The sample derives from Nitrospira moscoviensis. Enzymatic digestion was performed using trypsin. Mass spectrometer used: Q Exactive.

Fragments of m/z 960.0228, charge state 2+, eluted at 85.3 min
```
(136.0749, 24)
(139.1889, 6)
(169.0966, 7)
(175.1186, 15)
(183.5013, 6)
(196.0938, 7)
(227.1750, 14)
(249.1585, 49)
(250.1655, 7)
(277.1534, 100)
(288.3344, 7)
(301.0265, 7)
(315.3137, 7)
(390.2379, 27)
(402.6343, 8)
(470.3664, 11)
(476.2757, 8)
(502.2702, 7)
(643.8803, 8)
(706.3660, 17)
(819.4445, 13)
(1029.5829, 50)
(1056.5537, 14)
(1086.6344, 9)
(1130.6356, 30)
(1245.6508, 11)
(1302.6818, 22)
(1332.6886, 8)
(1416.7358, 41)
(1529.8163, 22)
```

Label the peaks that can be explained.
[(136.0749, "Y immonium"), (175.1186, "y1"), (227.1750, "int. LI"), (249.1585, "a2"), (277.1534, "b2"), (390.2379, "b3"), (476.2757, "y4"), (706.3660, "y6"), (819.4445, "y7"), (1029.5829, "y9"), (1130.6356, "y10"), (1245.6508, "y11"), (1302.6818, "y12"), (1416.7358, "y13"), (1529.8163, "y14")]

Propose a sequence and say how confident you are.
{"YLILNGDTPLLTETTVR": "near certain"}